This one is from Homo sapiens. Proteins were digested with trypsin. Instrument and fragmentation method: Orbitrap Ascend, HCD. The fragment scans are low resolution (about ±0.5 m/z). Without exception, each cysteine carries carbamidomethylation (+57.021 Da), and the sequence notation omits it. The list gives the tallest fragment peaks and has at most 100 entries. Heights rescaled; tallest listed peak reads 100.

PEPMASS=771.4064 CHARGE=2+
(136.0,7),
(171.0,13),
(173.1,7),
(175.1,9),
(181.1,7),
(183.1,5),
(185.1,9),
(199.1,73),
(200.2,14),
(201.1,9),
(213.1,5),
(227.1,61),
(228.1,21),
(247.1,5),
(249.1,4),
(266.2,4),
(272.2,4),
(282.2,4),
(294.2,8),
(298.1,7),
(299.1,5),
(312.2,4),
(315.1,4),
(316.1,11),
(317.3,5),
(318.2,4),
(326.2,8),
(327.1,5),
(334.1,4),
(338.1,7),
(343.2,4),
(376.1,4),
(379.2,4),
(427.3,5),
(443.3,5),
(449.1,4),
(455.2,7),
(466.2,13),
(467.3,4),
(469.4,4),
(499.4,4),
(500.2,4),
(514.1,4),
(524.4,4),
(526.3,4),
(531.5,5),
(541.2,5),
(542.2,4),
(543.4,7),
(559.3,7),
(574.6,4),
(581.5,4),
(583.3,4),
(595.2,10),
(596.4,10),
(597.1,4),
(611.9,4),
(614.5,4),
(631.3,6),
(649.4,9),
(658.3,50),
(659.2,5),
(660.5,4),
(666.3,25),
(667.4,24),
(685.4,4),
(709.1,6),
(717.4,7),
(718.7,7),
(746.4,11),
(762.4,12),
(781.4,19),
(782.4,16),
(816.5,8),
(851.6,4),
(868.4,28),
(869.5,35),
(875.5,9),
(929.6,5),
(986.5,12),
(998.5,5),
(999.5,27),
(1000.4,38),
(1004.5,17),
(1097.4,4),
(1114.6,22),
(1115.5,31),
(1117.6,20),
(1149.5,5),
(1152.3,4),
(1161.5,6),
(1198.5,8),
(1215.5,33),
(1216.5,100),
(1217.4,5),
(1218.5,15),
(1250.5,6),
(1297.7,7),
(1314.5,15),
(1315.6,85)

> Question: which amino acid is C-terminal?
It is lysine (K).

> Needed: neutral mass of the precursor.
1540.798 Da, obtained as 2 × (m/z − 1.00728).

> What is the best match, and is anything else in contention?
IIPTLEEYQHYK(+8) - 99%

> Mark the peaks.
136.0 = Y immonium, 199.1 = a2, 227.1 = b2, 318.2 = y2, 455.2 = y3, 559.3 = y8^2, 583.3 = y4, 649.4 = b6-H2O or y10-H2O^2, 658.3 = y10^2, 667.4 = b6, 746.4 = y5, 762.4 = precursor-H2O^2, 875.5 = y6, 1004.5 = y7, 1117.6 = y8, 1218.5 = y9, 1315.6 = y10

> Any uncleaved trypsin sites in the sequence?
No.

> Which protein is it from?
Isoform 3 of Heterogeneous nuclear ribonucleoprotein K (HNRNPK, P61978-3), residues 104 to 115.

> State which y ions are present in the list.
y2, y3, y4, y5, y6, y7, y8, y9 and y10.

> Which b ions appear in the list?
b2 and b6.